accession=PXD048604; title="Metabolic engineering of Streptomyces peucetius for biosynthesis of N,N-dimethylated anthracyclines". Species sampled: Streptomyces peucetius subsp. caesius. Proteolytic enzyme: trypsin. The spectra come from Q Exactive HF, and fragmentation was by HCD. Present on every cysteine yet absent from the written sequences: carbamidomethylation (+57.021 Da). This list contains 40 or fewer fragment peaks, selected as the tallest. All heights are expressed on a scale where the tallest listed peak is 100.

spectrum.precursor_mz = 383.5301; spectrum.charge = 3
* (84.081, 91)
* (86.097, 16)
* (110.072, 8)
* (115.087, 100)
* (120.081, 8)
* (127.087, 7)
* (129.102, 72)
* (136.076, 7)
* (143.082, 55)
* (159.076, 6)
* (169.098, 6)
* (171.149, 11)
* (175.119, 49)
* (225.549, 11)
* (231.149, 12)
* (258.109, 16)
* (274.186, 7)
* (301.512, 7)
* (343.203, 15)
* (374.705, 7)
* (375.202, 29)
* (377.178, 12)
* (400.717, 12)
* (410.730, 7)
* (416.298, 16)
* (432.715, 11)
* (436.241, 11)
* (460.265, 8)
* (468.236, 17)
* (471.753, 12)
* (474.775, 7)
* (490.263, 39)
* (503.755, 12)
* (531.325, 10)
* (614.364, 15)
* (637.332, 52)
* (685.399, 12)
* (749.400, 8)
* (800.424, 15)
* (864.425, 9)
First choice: AAAADAM[Oxidation]DKLR, probability 0.99
Elemental formula: C46H81N15O17S
Precursor error: +2.5 ppm
Matched intensity: 63%
Bond coverage: 7 of 10
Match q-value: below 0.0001
Observed mass: 1147.568 Da
Residues the ladder does not order: A6-M7, K9-L10
Matched peaks: y1 = 175.12, y3 = 416.30, y4 = 531.33, y6 = 749.40, y6^2 = 375.20, y7 = 864.43, y7^2 = 432.72, y8^2 = 468.24, y9^2 = 503.76, b2 = 143.08, y5-64 = 614.36, y6-64 = 685.40, y6-64^2 = 343.20, y7-64 = 800.42, y7-64^2 = 400.72, y9-64^2 = 471.75, a2 = 115.09, int(AAD) = 258.11, Imm-K-17 = 84.08, Imm-L/I = 86.10